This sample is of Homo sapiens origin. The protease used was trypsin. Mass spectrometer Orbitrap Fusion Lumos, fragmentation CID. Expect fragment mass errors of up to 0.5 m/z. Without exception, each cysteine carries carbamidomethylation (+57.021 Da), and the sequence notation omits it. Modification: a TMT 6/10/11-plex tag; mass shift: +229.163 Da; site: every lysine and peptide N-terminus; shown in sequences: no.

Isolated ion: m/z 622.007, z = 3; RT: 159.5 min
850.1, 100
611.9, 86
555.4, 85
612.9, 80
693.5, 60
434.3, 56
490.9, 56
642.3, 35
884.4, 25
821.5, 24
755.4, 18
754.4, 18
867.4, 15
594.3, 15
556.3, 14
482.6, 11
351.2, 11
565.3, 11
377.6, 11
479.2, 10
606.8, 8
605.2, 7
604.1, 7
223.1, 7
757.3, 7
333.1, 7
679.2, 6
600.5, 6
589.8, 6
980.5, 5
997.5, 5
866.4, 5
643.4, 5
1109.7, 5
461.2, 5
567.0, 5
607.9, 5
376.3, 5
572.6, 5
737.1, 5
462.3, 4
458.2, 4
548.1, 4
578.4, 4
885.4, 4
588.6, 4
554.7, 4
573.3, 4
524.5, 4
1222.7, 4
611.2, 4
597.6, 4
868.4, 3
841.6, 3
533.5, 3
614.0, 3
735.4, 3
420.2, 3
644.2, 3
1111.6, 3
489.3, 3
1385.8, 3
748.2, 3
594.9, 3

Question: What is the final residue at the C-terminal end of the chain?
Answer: F, that is, phenylalanine.

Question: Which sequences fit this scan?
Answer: DLPAQLLELYQQGF (99%)

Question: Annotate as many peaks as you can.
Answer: {"223.1": "y2", "333.1": "y3-H2O", "351.2": "y3", "377.6": "b5 2+", "434.3": "b6 2+", "458.2": "b2", "461.2": "y4-H2O", "479.2": "y4", "490.9": "b7 2+", "555.4": "b8 2+ or b3", "611.9": "b9 2+", "642.3": "y5", "643.4": "y5 iso1", "693.5": "b10 2+", "754.4": "b5", "755.4": "y6", "757.3": "b11 2+", "821.5": "b12 2+", "850.1": "b13 2+", "866.4": "y7-H2O", "867.4": "b6", "868.4": "b6 iso1", "884.4": "y7", "885.4": "y7 iso1", "997.5": "y8", "1109.7": "b8", "1222.7": "b9", "1385.8": "b10"}

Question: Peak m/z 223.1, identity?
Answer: The ion at m/z 223.1 is y2, corresponding to the last 2 residues (GF), charge 1+.

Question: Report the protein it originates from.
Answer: Raftlin (RFTN1, Q14699), residues 64 to 77.

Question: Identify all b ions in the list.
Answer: b2, b5, b6, b7, b8, b9, b10, b11, b12 and b13.